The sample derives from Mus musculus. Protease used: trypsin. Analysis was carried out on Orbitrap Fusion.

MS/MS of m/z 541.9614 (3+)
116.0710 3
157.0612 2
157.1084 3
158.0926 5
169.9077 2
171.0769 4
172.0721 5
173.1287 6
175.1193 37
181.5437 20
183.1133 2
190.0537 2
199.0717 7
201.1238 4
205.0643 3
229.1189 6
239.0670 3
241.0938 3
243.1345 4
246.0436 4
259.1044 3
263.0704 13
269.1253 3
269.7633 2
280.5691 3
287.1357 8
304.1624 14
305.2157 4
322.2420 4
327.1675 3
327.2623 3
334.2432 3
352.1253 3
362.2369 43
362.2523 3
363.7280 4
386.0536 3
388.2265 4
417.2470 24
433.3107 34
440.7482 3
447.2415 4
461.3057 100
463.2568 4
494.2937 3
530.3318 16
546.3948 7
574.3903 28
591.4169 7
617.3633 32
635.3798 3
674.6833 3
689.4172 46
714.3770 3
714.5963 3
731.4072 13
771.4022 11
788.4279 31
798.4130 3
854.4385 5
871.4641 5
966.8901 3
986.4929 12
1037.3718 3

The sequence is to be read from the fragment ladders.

Precursor record: m/z 541.9614 | charge 3+ | neutral mass 1622.862 Da.

From a start of water plus a proton (19.018), the y ions read from the C-terminal end:
y1 175.1193: +156.1015 = R
y2 304.1624: +129.0431 = E
y3 417.2470: +113.0846 = L/I
y4 530.3318: +113.0848 = L/I
y5 617.3633: +87.0315 = S
y6 731.4072: +114.0439 = N
y7 788.4279: +57.0207 = G
The last y ion falls 835.44 short of MH+, which corresponds to a gap, left open

b ions, from the N-terminus, starting at a proton (1.007):
b1 362.2369: +361.2296 = G with the terminal +304.21
b2 461.3057: +99.0688 = V
b3 574.3903: +113.0846 = L/I
b4 689.4172: +115.0269 = D

Given the precursor mass, the b ion at 689.4172 and the y ion at 788.4279 break bonds that are 147.03 apart: M(+15.99)

Assigned peptide [TMTpro]-GVIDM[Oxidation]GNSLIER, theoretical mass 1622.862 Da. Telling L from I takes more than these masses.

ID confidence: 0.99
Ions assigned: y1-H2O at 157.1084; y1-NH3 at 158.0926; int. GN at 172.0721; int. SL-CO at 173.1287; y1 at 175.1193; int. SL-H2O at 183.1133; int. SL at 201.1238; int. M[Oxidation]G at 205.0643; int. ID at 229.1189; int. GNS-H2O at 241.0938; int. IE at 243.1345; int. GNS at 259.1044; int. DM[Oxidation] at 263.0704; y2-NH3 at 287.1357; y2 at 304.1624; tag ion at 305.2157; a1 at 334.2432; b1 at 362.2369; y3 at 417.2470; a2 at 433.3107; b2 at 461.3057; y4 at 530.3318; a3 at 546.3948; b3 at 574.3903; y5 at 617.3633; b4 at 689.4172; y6-NH3 at 714.3770; y6 at 731.4072; y7-NH3 at 771.4022; y7 at 788.4279; y8-CH4SO at 871.4641; y9-CH4SO at 986.4929